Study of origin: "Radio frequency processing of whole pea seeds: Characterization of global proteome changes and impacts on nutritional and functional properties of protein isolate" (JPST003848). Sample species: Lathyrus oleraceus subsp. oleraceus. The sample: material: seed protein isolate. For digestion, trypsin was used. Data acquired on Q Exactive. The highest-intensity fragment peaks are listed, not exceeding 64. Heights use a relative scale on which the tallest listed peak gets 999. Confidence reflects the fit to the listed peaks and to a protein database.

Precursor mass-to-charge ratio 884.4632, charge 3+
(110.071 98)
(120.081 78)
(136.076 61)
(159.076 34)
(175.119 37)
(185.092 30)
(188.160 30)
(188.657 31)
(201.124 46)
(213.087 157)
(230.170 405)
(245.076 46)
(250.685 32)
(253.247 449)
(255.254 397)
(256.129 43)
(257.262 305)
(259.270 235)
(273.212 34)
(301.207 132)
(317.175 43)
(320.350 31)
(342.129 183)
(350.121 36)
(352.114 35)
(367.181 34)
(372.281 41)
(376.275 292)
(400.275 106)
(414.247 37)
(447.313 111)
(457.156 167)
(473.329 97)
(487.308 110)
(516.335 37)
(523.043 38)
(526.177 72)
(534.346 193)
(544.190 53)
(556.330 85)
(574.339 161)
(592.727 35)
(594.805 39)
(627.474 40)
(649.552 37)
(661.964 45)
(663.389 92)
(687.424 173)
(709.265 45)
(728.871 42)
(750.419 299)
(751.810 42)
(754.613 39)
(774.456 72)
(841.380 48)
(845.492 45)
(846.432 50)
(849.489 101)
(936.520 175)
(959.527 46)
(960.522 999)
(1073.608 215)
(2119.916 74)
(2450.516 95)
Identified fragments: 159.076 = SA internal | 185.092 = PD-CO internal | 201.124 = SL internal | 213.087 = PD internal | 230.170 = tag ion | 245.076 = DE internal | 273.212 = a1 | 301.207 = b1 | 342.129 = PDE internal | 372.281 = a2 | 376.275 = y1 | 400.275 = b2 | 447.313 = y2 | 457.156 = PDED internal | 487.308 = b3 | 516.335 = y3-H2O | 534.346 = y3 | 544.190 = PDEDS internal | 556.330 = b4-H2O | 574.339 = b4 | 663.389 = y4 | 687.424 = b5 | 750.419 = y5 | 774.456 = b6 | 845.492 = b7 | 846.432 = y14(2+) | 849.489 = y6 | 936.520 = y7 | 960.522 = b8 | 1073.608 = b9
Likeliest peptide: (tmt)-AVSSLSADIPDEDSVSVSESAK(tmt) (99%)
Molecular formula: C106[13C]8H189N25[15N]2O44 | Theoretical neutral mass: 2650.3591 Da | Error: +3.3 ppm | Matched intensity: 62% | Backbone bonds with an ion: 16 of 21 | Protein match: Eukaryotic translation initiation factor 5B (KIW84_065224, A0A9D4WGF9) | Position in protein: 208-229 | Neutral mass: 2650.368 Da | Order not fixed by the main ion series: P10-V15